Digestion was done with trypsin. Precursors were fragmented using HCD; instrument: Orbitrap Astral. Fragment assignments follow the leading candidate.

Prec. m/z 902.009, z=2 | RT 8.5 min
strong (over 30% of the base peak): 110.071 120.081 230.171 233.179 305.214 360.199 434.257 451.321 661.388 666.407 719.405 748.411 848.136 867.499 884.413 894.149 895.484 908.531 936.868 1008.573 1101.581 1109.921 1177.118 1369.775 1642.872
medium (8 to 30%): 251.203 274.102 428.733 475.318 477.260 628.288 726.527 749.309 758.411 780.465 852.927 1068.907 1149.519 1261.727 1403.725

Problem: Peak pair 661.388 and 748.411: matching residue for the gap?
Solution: Between the peaks lies a gap of 87.023, matching serine (S), for which the residue mass is 87.032.

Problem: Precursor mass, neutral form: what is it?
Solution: The m/z less the proton mass (1.00728), all multiplied by 2, is 1802.003 Da.

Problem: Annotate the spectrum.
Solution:
mz,ion
434.26,b1
666.41,y3
1008.57,b6
451.32,y1
748.41,b4
120.08,immonium F
661.39,b3
908.53,y5
305.21,tag ion
895.48,b5
1369.78,y9

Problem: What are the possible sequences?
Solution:
#1 [+304.2071]-ELNSFLESQK[+304.2071], very high, 99%

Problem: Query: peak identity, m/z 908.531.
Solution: mz=908.531; ion=y5; description=the last 5 residues (LESQK), charge 1+

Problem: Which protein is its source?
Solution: Serine/threonine-protein kinase TAO1 (TAOK1, Q7L7X3), residues 547 to 556.

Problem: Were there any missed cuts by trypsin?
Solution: It has none.